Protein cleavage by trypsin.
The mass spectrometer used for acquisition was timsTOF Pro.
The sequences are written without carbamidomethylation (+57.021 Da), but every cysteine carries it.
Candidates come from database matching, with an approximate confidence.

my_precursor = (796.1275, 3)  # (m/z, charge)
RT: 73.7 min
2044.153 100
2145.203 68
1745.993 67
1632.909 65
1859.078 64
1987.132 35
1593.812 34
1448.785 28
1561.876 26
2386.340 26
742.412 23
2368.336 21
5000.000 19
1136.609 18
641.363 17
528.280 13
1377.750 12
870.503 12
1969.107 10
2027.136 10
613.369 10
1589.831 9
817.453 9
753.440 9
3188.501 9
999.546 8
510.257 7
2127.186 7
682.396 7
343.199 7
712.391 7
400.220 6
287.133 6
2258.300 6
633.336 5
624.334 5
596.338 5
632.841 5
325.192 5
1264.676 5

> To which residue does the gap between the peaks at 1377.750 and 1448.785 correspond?
The residue matching the gap of 71.035 is alanine (A), residue mass 71.037.

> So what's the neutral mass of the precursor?
Evaluating 3 × (m/z − 1.00728) gives 2385.361 Da.

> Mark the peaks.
{"287.133": "TGQ internal", "325.192": "b4-H2O", "343.199": "b4", "400.220": "b5", "528.280": "b6", "613.369": "a7", "624.334": "b7-NH3", "632.841": "y10²⁺", "641.363": "b7", "742.412": "y6", "753.440": "y20³⁺", "870.503": "y7", "999.546": "y8", "1136.609": "y9", "1264.676": "y10", "1377.750": "y11", "1448.785": "y12", "1561.876": "y13", "1632.909": "y14", "1745.993": "y15", "1859.078": "y16", "1969.107": "y17-H2O", "1987.132": "y17", "2027.136": "y18-NH3", "2044.153": "y18", "2127.186": "y19-H2O", "2145.203": "y19", "2258.300": "y20", "2386.340": "prec"}

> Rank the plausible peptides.
AGLTGQLLAIAIQHEKPELEVR
Assignment confidence: very likely